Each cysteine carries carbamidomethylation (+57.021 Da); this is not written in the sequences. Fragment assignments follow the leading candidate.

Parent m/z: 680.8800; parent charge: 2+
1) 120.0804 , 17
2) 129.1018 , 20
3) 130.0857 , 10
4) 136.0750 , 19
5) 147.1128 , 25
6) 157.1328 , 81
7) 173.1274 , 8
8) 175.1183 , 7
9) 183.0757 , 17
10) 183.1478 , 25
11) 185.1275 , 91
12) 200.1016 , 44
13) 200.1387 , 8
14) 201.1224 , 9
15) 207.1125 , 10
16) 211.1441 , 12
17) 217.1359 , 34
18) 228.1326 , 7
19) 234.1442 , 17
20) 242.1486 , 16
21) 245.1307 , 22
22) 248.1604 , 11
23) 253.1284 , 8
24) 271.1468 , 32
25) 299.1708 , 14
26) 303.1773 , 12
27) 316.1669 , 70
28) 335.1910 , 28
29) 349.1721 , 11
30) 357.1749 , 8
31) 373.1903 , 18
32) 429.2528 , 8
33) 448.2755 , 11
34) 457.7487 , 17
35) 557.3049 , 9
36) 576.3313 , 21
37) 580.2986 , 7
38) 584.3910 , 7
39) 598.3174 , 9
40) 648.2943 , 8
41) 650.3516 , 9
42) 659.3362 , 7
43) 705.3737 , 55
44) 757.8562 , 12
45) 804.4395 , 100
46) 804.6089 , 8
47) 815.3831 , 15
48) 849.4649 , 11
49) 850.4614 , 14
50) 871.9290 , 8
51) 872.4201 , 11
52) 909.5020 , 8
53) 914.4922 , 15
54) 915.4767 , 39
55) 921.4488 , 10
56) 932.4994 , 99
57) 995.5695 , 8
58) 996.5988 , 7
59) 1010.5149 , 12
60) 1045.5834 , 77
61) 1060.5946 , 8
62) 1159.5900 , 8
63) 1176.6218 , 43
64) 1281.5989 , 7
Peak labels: 147.11 [y1] | 248.16 [y2] | 335.19 [y3] | 448.28 [y4] | 576.33 [y5] | 705.37 [y6] | 804.44 [y7] | 932.50 [y8] | 1045.58 [y9] | 1176.62 [y10] | 185.13 [b2] | 316.17 [b3] | 429.25 [b4] | 557.30 [b5] | 129.10 [y1-H2O] | 130.09 [y1-NH3] | 914.49 [y8-H2O] | 915.48 [y8-NH3] | 457.75 [y8-H2O++] | 1159.59 [y10-NH3] | 580.30 [y10-NH3++] | 157.13 [a2] | 173.13 [int LS-CO] | 200.14 [int QV-CO] | 201.12 [int LS] | 217.14 [int LM-CO] | 228.13 [int QV] | 242.15 [int LQ] | 245.13 [int LM] | 357.17 [int QVE] | 373.19 [int MLQ]
Candidates:
1. ALMLQVEQLSTK (0.99)
Modifications: none
Molecular formula: C59H105N15O19S
Calculated mass: 1359.7432 Da
Precursor mass error: +1.7 ppm
Intensity explained: 70%
Backbone bonds with an ion: 10 of 11
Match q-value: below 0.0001
Protein: Kinesin-like protein (bmk-1, G5ECF4)
Location: 700-711
Protein's organism: Caenorhabditis elegans
Measured neutral mass: 1359.745 Da

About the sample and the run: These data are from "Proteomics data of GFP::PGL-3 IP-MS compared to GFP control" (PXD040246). Species: Caenorhabditis elegans. Conditions of this sample: material: embryos; treatment: heat stress (26 °C); extract: GFP-Trap immunoprecipitation. The sample was digested using trypsin. Instrument: Orbitrap Exploris 480; fragmentation: HCD.